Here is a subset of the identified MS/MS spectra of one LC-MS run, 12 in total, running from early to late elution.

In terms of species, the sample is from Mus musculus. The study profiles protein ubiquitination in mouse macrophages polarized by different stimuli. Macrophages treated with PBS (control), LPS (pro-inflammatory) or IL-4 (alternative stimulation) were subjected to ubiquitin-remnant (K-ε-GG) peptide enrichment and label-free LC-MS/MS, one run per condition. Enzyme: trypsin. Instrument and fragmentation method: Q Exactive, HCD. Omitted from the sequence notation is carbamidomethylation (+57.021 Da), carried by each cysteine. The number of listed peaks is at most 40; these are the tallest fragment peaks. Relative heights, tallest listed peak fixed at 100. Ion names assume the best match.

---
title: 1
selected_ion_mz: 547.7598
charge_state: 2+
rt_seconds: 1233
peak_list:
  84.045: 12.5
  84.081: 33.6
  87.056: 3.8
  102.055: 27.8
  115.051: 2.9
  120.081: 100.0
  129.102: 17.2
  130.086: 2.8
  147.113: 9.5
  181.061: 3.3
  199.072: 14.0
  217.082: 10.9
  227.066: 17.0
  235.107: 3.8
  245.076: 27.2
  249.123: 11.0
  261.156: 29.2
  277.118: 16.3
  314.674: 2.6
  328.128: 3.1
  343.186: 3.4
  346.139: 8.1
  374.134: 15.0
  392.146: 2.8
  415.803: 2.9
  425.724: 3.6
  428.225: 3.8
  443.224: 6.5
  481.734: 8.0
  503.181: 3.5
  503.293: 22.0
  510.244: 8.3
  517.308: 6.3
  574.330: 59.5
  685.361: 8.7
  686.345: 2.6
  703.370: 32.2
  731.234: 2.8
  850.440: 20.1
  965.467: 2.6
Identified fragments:
imm(E-H2O)	84.045
imm(K-NH3)	84.081
imm(N)	87.056
a1	102.055
imm(F)	120.081
y1-H2O	129.102
y1-NH3	130.086
y1	147.113
a2	217.082
b2-H2O	227.066
b2	245.076
int(FE-CO)	249.123
y2	261.156
int(FE)	277.118
y5-H2O++	343.186
b3-H2O	374.134
b3	392.146
y6++	425.724
int(AK(+114.04)N)	428.225
int(EAK(+114.04))	443.224
b4-H2O	503.181
y3	503.293
y4	574.330
y5-H2O	685.361
y5-NH3	686.345
y5	703.370
y6	850.440
y7	965.467
Top hit: EDFEAK(+114.04)NK, probability 0.99
Elemental formula: C46H71N13O18; Precursor error: +1.0 ppm; Matched intensity: 88%; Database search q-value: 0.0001; Protein match: Bridging integrator 3 (Bin3, Q9JI08); Measured neutral mass: 1093.505 Da

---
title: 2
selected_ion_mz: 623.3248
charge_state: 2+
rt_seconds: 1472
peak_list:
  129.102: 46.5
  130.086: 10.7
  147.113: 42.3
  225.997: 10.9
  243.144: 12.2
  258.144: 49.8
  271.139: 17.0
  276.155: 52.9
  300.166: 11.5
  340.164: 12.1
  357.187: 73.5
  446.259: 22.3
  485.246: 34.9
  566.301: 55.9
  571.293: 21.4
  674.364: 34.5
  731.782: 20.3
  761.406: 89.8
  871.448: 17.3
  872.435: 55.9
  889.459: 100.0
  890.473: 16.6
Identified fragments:
y1-H2O	129.102
y1-NH3	130.086
y1	147.113
y2-H2O	258.144
y2	276.155
b2-NH3	340.164
b2	357.187
y4	446.259
b3	485.246
y9++	566.301
y6	674.364
y7	761.406
y8-H2O	871.448
y8-NH3	872.435
y8	889.459
Top hit: NK(+114.04)QSLDAVEK, probability 0.99
Elemental formula: C51H88N16O20; Precursor error: -0.8 ppm; Matched intensity: 86%; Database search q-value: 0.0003; Protein match: Carnitine O-palmitoyltransferase 1, liver isoform (Cpt1a, P97742); Measured neutral mass: 1244.635 Da

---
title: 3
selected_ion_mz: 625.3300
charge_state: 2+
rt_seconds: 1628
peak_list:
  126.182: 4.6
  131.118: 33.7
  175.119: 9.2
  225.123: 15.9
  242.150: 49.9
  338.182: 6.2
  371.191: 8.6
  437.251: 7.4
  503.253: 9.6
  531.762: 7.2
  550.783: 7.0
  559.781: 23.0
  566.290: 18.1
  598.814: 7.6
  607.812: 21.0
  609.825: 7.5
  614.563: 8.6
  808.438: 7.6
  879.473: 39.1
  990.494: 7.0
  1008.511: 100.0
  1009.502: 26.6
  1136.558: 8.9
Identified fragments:
y1	175.119
b2-NH3	225.123
b2	242.150
y2	338.182
b3	371.191
y3	437.251
y8-H2O++	559.781
y4	566.290
y5	808.438
y6	879.473
y7-H2O	990.494
y7	1008.511
y8	1136.558
Top hit: IQEAK(+114.04)EVYR, probability 0.99
Elemental formula: C54H88N16O18; Precursor error: -0.6 ppm; Matched intensity: 69%; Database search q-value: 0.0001; Protein match: Nicotinamide phosphoribosyltransferase (Nampt, Q99KQ4); Measured neutral mass: 1248.645 Da

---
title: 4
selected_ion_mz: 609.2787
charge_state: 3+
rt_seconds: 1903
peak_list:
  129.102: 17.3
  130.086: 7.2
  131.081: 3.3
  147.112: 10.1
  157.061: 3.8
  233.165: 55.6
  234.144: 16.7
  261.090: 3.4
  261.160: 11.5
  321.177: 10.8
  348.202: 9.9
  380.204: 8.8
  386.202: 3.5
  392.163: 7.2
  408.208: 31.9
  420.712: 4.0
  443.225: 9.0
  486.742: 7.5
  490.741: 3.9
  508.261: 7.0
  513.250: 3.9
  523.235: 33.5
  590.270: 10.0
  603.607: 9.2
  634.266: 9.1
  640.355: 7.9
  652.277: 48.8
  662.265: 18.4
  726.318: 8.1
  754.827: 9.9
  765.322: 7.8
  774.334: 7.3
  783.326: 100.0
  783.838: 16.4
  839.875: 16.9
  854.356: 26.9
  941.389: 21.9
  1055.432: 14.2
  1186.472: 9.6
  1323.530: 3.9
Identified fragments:
y1-H2O	129.102
y1-NH3	130.086
y1	147.112
a2	233.165
y2	234.144
int(ME)	261.090
b2	261.160
y3	321.177
int(K(+114.04)H)	380.204
b5++	386.202
y7++	392.163
y4	408.208
b6++	443.225
b7++	486.742
b8-H2O++	513.250
y5	523.235
precursor-NH3+++	603.607
y6-H2O	634.266
b4	640.355
y6	652.277
y12++	662.265
y13-H2O++	774.334
y7	783.326
y14++	839.875
y8	854.356
y9	941.389
y10	1055.432
y11	1186.472
y12	1323.530
Top hit: FLK(+114.04)HMNSAMEDSSSK, probability 0.99
Elemental formula: C75H120N22O27S2; Precursor error: +0.4 ppm; Matched intensity: 86%; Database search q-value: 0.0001; Protein match: Lysosomal-associated transmembrane protein 5 (Laptm5, Q61168); Measured neutral mass: 1824.814 Da

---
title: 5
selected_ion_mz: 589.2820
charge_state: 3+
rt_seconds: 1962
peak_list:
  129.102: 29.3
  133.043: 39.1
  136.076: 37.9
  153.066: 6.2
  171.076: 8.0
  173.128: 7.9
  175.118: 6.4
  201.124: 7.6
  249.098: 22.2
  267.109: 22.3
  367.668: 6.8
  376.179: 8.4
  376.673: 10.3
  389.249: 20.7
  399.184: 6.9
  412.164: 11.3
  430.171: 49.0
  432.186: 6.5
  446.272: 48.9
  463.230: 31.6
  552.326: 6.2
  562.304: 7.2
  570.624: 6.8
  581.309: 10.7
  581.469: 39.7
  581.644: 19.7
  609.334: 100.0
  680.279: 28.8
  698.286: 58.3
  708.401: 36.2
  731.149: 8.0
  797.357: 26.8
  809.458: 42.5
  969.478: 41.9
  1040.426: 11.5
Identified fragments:
y1-H2O	129.102
imm(C(cam))	133.043
imm(Y)	136.076
int(TV-CO)	173.128
int(TV)	201.124
b2-H2O	249.098
b2	267.109
y2	389.249
b7++	399.184
b3-H2O	412.164
b3	430.171
int(YPNG)	432.186
y3	446.272
int(YGK(+114.04))	463.230
y4	609.334
b6-H2O	680.279
b6	698.286
y5	708.401
b7	797.357
y6	809.458
y7	969.478
b9-H2O	1040.426
Top hit: EHYPNGVCTVYGK(+114.04)K, probability 0.99
Elemental formula: C77H116N22O24S; Precursor error: -0.7 ppm; Matched intensity: 83%; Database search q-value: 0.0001; Protein match: F-actin-capping protein subunit alpha-2 (Capza2, P47754); Measured neutral mass: 1764.824 Da

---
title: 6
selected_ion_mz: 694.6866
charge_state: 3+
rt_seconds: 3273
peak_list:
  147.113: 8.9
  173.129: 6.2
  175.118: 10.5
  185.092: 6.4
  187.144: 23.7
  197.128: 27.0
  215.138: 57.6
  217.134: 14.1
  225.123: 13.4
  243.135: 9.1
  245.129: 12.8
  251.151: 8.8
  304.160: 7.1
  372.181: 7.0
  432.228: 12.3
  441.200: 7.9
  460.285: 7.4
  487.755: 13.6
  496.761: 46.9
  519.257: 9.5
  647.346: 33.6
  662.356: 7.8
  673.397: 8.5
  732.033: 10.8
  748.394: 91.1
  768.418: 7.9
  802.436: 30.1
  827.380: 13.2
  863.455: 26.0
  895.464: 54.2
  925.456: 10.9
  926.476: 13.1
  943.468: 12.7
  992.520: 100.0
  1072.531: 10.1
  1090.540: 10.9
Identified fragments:
y1	175.118
a2	215.138
int(FP-CO)	217.134
b2-H2O	225.123
b2	243.135
int(FP)	245.129
y2	304.160
b3	372.181
b4-H2O	441.200
y7-H2O++	487.755
y7++	496.761
int(KENF)	519.257
y4	647.346
y5	748.394
y6	895.464
b8-H2O	925.456
b8	943.468
y7	992.520
b9-H2O	1072.531
b9	1090.540
Top hit: ELESLKENFPFTTK(+114.04)ER, probability 0.99
Elemental formula: C92H144N24O31; Precursor error: -2.4 ppm; Matched intensity: 71%; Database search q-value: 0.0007; Protein match: Centriolin (Cntrl, A2AL36); Measured neutral mass: 2081.038 Da

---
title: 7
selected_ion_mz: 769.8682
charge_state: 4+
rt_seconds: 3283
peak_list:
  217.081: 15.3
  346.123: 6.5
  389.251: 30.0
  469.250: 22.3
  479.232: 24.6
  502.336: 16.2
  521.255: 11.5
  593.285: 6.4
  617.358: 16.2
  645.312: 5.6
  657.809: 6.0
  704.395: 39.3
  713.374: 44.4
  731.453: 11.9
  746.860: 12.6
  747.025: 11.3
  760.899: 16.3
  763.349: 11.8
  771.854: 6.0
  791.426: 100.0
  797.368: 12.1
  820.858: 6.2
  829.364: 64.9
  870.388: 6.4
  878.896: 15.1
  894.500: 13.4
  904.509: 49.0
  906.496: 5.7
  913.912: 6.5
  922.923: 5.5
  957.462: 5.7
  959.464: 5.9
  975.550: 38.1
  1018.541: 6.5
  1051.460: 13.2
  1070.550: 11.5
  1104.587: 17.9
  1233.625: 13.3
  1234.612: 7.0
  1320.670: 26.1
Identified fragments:
int(SE)	217.081
int(SEE)	346.123
y2	389.251
b4	469.250
b8++	479.232
y3	502.336
b10++	593.285
y4	617.358
b11++	657.809
y5	704.395
b6	713.374
b13-NH3++	763.349
b13++	771.854
y6	791.426
b14-NH3++	820.858
b14++	829.364
b15-NH3++	870.388
b15++	878.896
y7	904.509
b16-NH3++	913.912
b8	957.462
y8	975.550
b18++	1051.460
b9	1070.550
y9	1104.587
y10	1233.625
y11	1320.670
Top hit: SPQRPFPM(+15.99)IDENNDVSEEALSSDIK(+114.04)K, probability 0.99
Elemental formula: C129H206N36O49S; Precursor error: -0.6 ppm; Matched intensity: 83%; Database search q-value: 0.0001; Measured neutral mass: 3075.444 Da

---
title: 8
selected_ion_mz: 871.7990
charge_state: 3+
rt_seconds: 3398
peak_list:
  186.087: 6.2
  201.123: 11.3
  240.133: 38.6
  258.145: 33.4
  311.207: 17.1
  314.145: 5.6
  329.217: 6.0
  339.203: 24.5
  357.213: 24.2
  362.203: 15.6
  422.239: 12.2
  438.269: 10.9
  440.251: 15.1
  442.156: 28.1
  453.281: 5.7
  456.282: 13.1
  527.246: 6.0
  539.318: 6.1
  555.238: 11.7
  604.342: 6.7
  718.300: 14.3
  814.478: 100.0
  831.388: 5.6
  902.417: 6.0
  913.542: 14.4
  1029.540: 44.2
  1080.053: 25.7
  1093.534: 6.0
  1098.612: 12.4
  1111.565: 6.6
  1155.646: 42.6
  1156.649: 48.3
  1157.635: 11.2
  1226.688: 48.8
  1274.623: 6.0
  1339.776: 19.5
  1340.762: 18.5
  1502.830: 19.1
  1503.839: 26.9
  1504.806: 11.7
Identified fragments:
int(GQ)	186.087
int(TV)	201.123
b3-H2O	240.133
b3	258.145
int(AGGQ)	314.145
a4	329.217
b4-H2O	339.203
b4	357.213
y3	362.203
b5-H2O	438.269
int(PDND)	442.156
int(PLK(+114.04))	453.281
b5	456.282
b6-H2O	539.318
int(PDNDI)	555.238
y4	604.342
int(PDNDIY)	718.300
y6	814.478
y7	913.542
y9	1098.612
b11	1111.565
y10	1155.646
y10 isotope	1156.649
y11	1226.688
b12	1274.623
y12	1339.776
y13	1502.830
y13 isotope	1503.839
Top hit: VGTVVTPDNDIYIAGGQVPLK(+114.04)NTK, probability 0.99
Elemental formula: C115H189N31O38; Precursor error: -2.2 ppm; Matched intensity: 77%; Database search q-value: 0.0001; Protein match: Kelch repeat and BTB domain-containing protein 2 (Kbtbd2, G3X9X1); Measured neutral mass: 2612.375 Da

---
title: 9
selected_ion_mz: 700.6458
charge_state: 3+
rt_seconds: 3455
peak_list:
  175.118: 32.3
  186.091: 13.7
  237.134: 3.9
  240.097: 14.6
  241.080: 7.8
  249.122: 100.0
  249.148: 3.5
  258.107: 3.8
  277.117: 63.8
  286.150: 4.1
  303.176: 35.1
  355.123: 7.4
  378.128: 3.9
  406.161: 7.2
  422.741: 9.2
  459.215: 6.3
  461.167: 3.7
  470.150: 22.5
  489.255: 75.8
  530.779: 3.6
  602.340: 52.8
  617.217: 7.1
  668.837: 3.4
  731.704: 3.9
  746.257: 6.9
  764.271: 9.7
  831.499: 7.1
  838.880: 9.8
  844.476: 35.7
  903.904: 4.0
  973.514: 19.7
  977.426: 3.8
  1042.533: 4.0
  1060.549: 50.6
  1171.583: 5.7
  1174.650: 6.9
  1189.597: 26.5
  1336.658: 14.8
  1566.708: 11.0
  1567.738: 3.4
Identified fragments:
y1	175.118
int(EQ-H2O)	240.097
a2	249.122
int(EQ)	258.107
b2	277.117
y2-NH3	286.150
y2	303.176
int(DDF)	378.128
b3	406.161
y5++	422.741
int(SEK(+114.04))	459.215
y3	489.255
y7++	530.779
y4	602.340
y9++	668.837
b6-H2O	746.257
b6	764.271
y12-H2O++	838.880
y5	844.476
y13-NH3++	903.904
y6	973.514
y7-H2O	1042.533
y7	1060.549
y8-H2O	1171.583
y8	1189.597
y9	1336.658
y11	1566.708
Top hit: FEEQDDFESEK(+114.04)LWQR, probability 0.99
Elemental formula: C92H130N24O33; Precursor error: -3.6 ppm; Matched intensity: 87%; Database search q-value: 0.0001; Protein match: Oxysterol-binding protein-related protein 8 (Osbpl8, B9EJ86); Measured neutral mass: 2098.916 Da

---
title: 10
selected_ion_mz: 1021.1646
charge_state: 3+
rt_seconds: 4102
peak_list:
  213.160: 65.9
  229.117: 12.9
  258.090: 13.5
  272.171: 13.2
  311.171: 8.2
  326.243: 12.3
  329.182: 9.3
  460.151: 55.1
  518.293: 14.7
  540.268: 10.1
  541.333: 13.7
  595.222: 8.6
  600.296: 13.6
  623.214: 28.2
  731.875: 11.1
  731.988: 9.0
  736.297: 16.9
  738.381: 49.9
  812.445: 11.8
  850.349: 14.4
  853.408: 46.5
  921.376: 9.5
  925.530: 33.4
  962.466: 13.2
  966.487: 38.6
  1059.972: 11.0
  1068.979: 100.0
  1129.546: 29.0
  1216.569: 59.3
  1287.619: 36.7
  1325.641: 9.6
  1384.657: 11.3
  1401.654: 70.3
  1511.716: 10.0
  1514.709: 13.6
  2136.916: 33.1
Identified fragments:
b2	213.160
int(ID)	229.117
int(PC)	258.090
int(LSQ-H2O)	311.171
b3	326.243
int(LSQ)	329.182
int(PCSD)	460.151
y3	518.293
b5	541.333
int(PCSDY)	623.214
int(PCSDYI)	736.297
y5	738.381
b8	812.445
y6	853.408
b9	925.530
y7	966.487
y17-H2O++	1059.972
y17++	1068.979
y8	1129.546
y9	1216.569
y10	1287.619
b13	1384.657
y11	1401.654
y17	2136.916
Top hit: VILSQVDGIPCSDYINASYIDGYK(+114.04)EK, probability 0.99
Elemental formula: C135H209N33O46S; Precursor error: -1.0 ppm; Matched intensity: 85%; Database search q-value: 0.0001; Protein match: Receptor-type tyrosine-protein phosphatase epsilon (Ptpre, P49446); Measured neutral mass: 3060.472 Da

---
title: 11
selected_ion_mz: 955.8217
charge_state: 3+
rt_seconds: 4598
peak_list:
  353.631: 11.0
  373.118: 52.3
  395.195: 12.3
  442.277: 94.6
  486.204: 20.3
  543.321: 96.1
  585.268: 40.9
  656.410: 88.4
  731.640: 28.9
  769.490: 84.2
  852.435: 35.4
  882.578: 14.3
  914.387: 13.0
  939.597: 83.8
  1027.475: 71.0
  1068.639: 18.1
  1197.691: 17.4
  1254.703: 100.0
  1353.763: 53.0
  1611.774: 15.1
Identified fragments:
int(PDC)	373.118
y4	442.277
int(LPDC)	486.204
y5	543.321
int(PDCIV)	585.268
y6	656.410
y7	769.490
y8	882.578
b7	914.387
y9	939.597
b8	1027.475
y10	1068.639
y11	1197.691
y12	1254.703
y13	1353.763
Top hit: DENGK(+114.04)QQLPDCIVGEEGLILTPLGR, probability 0.99
Elemental formula: C121H201N35O43S; Precursor error: +3.3 ppm; Matched intensity: 89%; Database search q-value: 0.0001; Protein match: Sphingomyelin phosphodiesterase 4 (Smpd4, Q6ZPR5); Measured neutral mass: 2864.443 Da

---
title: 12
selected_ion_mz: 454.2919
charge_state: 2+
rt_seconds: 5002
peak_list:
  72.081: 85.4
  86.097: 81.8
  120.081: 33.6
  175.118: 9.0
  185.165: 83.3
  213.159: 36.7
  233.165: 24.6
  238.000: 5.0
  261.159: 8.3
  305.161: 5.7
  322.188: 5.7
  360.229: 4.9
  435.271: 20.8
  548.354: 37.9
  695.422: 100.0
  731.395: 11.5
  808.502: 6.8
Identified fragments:
imm(V)	72.081
imm(L/I)	86.097
imm(F)	120.081
y1	175.118
a2	185.165
b2	213.159
int(LF-CO)	233.165
int(LF)	261.159
y2-NH3	305.161
y2	322.188
b3	360.229
y3	435.271
y4	548.354
y5	695.422
y6	808.502
Top hit: VLFLLFR, probability 0.99
Elemental formula: C47H74N10O8; Precursor error: +0.2 ppm; Matched intensity: 97%; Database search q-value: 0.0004; Protein match: WD repeat-containing protein 81 (Wdr81, Q5ND34); Measured neutral mass: 906.569 Da